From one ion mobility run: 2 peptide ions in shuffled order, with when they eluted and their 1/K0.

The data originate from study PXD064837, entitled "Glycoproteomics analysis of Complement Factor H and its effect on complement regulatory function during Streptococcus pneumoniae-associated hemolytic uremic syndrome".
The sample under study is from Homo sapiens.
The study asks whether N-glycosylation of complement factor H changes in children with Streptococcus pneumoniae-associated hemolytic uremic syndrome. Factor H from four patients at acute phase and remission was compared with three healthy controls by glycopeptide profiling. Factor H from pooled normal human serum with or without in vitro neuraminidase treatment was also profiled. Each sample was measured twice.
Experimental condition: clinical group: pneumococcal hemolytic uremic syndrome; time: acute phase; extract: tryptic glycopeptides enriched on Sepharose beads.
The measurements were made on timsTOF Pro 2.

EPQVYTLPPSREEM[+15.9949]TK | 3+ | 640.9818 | 9.0 min | 0.861
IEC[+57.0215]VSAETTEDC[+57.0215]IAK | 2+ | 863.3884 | 8.8 min | 1.033